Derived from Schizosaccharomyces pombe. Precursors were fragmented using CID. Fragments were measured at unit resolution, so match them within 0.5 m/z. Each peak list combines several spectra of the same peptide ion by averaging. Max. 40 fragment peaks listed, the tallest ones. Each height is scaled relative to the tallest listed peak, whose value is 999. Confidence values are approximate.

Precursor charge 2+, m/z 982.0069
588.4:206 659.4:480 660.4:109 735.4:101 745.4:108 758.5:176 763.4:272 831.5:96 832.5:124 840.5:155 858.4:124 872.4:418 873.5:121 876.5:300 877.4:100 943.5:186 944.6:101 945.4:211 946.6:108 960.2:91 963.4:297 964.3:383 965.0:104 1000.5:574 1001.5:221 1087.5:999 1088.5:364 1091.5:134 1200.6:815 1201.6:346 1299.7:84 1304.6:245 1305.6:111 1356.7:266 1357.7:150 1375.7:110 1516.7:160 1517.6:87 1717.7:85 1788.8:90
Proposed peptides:
1. LGIYC(cam)GVLSGANVANEVAR (confident, 99%)
Mods: carbamidomethylation on C5
Chemical formula: C84H139N25O27S
Monoisotopic mass: 1961.9993 Da
Share of listed intensity explained: 91%
Interpreted peaks: y11 (1087.5), y12 (1200.6), y10 (1000.5), y6 (659.4), y8 (872.4), y11 M+1 (1088.5), y12 M+1 (1201.6), b8 (876.5), b9 (963.4), b7 (763.4), y14 (1356.7), b13 (1304.6), y10 M+1 (1001.5), b9-H2O (945.4), y5 (588.4), y9 (943.5), y7 (758.5), y15 (1516.7), y16²⁺ (840.5), b11 (1091.5), b8-H2O (858.4), y8 M+1 (873.5), b13 M+1 (1305.6), b14 (1375.7), y6 M+1 (660.4), b7-H2O (745.4), b9-H2O M+1 (946.6), y9 M+1 (944.6), a7 (735.4), b8 M+1 (877.4), y16-H2O²⁺ (831.5), b18 (1788.8), y15 M+1 (1517.6), b17 (1717.7), y13 (1299.7)